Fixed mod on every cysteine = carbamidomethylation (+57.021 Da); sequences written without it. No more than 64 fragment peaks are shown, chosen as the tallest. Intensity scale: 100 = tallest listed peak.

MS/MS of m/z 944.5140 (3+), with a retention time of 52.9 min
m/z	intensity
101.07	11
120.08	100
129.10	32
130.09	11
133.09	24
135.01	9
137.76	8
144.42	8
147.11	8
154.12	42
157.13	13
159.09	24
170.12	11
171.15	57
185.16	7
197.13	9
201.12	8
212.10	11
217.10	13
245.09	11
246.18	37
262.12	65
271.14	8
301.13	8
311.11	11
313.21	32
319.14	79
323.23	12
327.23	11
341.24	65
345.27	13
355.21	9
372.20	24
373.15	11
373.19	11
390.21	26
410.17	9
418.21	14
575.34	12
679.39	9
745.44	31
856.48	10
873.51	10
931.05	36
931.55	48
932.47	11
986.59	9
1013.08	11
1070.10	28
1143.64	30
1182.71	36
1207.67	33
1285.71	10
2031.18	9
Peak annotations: imm(Q) (101.07); imm(F) (120.08); y1-18 (129.10); y1-17 (130.09); y1 (147.11); internal-PV (197.13); internal-LS (201.12); b2-17 (245.09); y2 (246.18); b2 (262.12); internal-NGV (271.14); b3-18 (301.13); b3 (319.14); internal-PTR (355.21); a4 (390.21); b4 (418.21); y5 (575.34); y7 (745.44); y8-17 (856.48); y8 (873.51); y17^2 (931.55); y9 (986.59); y18^2 (1013.08); y19^2 (1070.10); y20^2 (1143.64); y11 (1182.71); y23^2 (1285.71)
Peptide candidates:
- FNGVQFNYPTRPN(deam)IPVLQGLSLEVK	0.50
- FNGVQFN(deam)YPTRPNIPVLQGLSLEVK	0.30
- something else	0.20

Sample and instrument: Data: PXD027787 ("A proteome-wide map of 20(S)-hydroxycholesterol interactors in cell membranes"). Sample species: Mus musculus. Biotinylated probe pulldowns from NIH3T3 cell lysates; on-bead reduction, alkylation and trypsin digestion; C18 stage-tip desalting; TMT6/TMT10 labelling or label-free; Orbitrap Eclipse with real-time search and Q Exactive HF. Recorded for this sample: strain: NIH3T3; material: cell lysate; extract: biotinylated 20(S)-hydroxycholesterol probe pulldown. Proteins were cut into peptides with trypsin. The data were collected using HCD fragmentation.